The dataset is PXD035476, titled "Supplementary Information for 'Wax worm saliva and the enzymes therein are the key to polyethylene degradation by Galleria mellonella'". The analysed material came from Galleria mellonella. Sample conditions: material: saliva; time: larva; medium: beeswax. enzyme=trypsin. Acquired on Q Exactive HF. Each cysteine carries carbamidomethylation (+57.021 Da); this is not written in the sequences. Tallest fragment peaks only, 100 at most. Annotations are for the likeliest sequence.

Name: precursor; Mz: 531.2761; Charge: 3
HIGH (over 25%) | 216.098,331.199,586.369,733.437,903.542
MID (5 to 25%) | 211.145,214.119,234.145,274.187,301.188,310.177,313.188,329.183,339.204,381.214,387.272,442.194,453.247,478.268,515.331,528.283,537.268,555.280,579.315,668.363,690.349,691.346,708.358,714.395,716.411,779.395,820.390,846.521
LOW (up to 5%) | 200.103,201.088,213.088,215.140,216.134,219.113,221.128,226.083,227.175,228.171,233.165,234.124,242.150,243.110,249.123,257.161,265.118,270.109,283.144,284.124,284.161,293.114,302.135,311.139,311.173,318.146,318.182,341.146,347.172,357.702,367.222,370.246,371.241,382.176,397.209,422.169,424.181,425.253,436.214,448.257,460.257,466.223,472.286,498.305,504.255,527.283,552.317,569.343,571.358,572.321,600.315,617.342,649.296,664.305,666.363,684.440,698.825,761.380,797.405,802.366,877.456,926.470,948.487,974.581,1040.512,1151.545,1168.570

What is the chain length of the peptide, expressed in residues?
Peptide length = 14 residues.

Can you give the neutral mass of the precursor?
Applying (m/z − 1.00728) × 3 yields 1590.806 Da.

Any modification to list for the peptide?
The answer is no.

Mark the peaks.
234.145 y2+
331.199 y3+
478.268 y4+
579.315 y5+
708.358 y6+
779.395 y7+
926.470 y8+
1040.512 y9+
1168.570 y10+
214.119 b2+
311.173 b3+
552.317 b5+
666.363 b6+
216.134 y2-H2O+
313.188 y3-H2O+
460.257 y4-H2O+
690.349 y6-H2O+
761.380 y7-H2O+
1151.545 y10-NH3+

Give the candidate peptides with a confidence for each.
{"NVPIQNFAETFPSK": 0.99}
Probably mixed in: SAGLFAQLVR (2+, m/z 531.31): b3+ 216.098, y2+ 274.187, b4+ 329.183, y3+ 387.272, y4+ 515.331, y5+ 586.369, y6+ 733.437, y7+ 846.521, y8+ 903.542, y9+ 974.581